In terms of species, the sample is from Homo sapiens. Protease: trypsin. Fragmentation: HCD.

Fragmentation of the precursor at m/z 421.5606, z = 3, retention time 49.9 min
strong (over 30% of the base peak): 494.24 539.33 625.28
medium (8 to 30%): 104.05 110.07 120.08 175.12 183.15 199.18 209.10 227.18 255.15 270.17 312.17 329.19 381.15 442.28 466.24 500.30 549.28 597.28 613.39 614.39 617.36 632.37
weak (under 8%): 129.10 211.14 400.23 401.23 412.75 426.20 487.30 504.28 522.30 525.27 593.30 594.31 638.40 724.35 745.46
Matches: {"HAGDLMVPLGPR": "almost certain"}
Modified residues: none; Chemical formula: C55H91N17O15S; Theoretical neutral mass: 1261.6601 Da; Source protein: Cullin-9 (CUL9, Q8IWT3); Protein positions: 6-17; Measured neutral mass: 1261.660 Da; Residues the ladder does not order: H1-A2, G3-D4, G10-P11
Peak assignments:
  104.05 imm M
  110.07 imm H
  175.12 y1
  183.15 internal-PL-28
  209.10 b2
  211.14 internal-PL
  255.15 y2-17
  270.17 y5^2
  312.17 y3-17
  329.19 y3
  381.15 b4
  442.28 y4
  466.24 a5
  494.24 b5
  522.30 y5-17
  539.33 y5
  597.28 a6
  625.28 b6
  638.40 y6
  724.35 b7